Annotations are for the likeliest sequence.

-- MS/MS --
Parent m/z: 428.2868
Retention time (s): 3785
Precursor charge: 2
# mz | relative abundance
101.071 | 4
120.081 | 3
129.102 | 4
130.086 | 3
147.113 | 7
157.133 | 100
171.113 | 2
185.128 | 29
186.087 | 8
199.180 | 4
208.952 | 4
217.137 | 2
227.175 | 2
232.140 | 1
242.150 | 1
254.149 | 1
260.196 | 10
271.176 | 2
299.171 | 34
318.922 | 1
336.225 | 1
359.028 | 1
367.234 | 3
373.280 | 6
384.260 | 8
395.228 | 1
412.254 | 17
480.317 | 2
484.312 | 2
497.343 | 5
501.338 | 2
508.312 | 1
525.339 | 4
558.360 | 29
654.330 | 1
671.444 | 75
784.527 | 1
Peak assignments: 147.11 -> y1 +K | 260.20 -> y2 +I | 373.28 -> y3 +I | 501.34 -> y4 +Q | 558.36 -> y5 +G | 671.44 -> y6 +L | 336.23 -> y6²⁺ | 784.53 -> y7 +I | 185.13 -> b2 +AI | 129.10 -> y1-H2O | 130.09 -> y1-NH3 | 484.31 -> y4-NH3 | 157.13 -> a2 | 171.11 -> internal LG | 186.09 -> internal GQ | 199.18 -> internal IL-CO | 227.18 -> internal IL | 242.15 -> internal QI | 299.17 -> internal LGQ | 412.25 -> internal ILGQ | 101.07 -> Q immonium
Top candidate: AILGQIIK
Est. probability: 99%
Matched intensity: 89% | Backbone bonds with an ion: 7 of 7 | Observed mass: 854.559 Da

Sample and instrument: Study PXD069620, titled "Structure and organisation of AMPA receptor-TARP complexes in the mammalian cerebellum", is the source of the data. Sample from Sus scrofa domesticus. Experimental condition: material: cerebellar synaptosome AMPA receptor complexes; treatment: GluA4 nanobody (Nb74) pull-down. Digest: trypsin. Fragmentation was carried out by HCD, with Q Exactive Plus as the instrument.